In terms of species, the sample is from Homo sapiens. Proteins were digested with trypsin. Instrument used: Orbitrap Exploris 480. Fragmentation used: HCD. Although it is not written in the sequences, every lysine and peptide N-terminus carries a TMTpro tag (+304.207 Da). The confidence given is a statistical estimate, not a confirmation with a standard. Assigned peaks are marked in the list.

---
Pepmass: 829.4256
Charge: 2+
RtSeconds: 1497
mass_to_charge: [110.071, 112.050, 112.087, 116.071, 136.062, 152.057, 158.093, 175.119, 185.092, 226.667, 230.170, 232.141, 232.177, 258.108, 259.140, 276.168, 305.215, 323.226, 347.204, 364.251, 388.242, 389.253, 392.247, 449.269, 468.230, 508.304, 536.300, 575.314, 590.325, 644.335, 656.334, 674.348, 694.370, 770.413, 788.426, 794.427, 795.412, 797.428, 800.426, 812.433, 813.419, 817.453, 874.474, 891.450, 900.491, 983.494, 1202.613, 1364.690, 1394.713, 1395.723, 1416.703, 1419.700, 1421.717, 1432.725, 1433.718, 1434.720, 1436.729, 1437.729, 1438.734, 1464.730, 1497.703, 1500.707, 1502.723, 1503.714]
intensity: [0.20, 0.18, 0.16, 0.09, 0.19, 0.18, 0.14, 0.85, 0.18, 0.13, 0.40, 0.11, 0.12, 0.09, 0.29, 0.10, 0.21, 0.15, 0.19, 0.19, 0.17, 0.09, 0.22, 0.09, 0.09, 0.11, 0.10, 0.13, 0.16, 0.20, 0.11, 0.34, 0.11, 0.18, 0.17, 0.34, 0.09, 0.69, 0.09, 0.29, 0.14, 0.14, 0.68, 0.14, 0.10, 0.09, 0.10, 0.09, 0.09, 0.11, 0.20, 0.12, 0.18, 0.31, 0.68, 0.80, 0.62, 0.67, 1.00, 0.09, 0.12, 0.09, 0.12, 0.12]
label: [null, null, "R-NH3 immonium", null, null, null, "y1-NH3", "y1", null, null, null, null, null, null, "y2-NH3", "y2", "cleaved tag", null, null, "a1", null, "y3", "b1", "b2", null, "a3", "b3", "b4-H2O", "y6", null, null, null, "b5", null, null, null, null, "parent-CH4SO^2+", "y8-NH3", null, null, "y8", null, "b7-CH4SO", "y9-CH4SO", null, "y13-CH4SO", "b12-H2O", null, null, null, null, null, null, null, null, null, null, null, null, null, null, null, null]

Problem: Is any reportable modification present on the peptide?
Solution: Yes, the following: oxidation on M6.

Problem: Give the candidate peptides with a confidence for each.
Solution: SGSGTM(+15.99)NLGGSLTR
Match confidence: 99%

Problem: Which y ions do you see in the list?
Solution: y1, y2, y3, y6 and y8.